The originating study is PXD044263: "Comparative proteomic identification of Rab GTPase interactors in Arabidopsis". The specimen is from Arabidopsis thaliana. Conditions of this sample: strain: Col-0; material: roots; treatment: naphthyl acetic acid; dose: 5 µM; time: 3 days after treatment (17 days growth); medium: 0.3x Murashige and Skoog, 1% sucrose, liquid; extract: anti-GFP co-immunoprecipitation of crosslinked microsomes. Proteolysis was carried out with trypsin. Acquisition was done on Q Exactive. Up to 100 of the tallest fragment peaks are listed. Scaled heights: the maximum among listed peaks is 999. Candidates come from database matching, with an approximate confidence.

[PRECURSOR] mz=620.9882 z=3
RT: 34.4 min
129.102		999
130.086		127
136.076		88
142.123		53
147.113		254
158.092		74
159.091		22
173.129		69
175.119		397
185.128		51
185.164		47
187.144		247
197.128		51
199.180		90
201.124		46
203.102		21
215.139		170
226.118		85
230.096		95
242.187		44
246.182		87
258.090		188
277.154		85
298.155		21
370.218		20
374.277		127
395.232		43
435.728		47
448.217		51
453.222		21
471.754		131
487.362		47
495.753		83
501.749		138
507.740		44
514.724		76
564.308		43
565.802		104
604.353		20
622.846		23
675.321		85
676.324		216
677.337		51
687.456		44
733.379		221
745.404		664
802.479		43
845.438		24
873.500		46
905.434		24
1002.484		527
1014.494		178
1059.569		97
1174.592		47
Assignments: 147.113: y1 +K | 246.182: y2 +V | 374.277: y3 +K | 487.362: y4 +I | 873.500: y8 | 1059.569: y10 +AD | 1174.592: y11 +D | 215.139: b2 +LT | 129.102: y1-H2O | 130.086: y1-NH3 | 197.128: b2-H2O | 187.144: a2
Candidate: LTETNKDADADAEIKVK (99%)
Modified residues: none
Molecular formula: C78H133N21O31
Calculated mass: 1859.9476 Da
Precursor mass error: -2.6 ppm
Bonds covered: 8 of 16
Taxon: Arabidopsis thaliana
Observed mass: 1859.943 Da
Order taken from the database: L1-T2, E3-K6, A8-D9, A10-E13